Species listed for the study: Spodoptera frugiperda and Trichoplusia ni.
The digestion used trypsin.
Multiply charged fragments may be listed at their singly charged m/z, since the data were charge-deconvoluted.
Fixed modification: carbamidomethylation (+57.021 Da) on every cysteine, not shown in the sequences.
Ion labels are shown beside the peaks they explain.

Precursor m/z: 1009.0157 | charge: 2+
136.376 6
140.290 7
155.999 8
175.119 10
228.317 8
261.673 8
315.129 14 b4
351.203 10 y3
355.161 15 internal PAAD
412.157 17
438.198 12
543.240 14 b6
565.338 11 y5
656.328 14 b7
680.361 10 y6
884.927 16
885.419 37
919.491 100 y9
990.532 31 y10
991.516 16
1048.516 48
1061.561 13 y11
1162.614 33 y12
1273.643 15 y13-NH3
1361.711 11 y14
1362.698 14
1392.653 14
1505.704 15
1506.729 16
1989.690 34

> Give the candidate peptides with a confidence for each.
AGGEVELAQTAAPAADTIFGK, very high

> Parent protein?
Histidine triad nucleotide-binding protein 1-like (LOC113504097, A0A7E5WNT6, Trichoplusia ni), residues 2 to 22.

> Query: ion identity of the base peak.
m/z 919.491 is identified as y9, representing the last 9 residues (PAADTIFGK), charge 1+.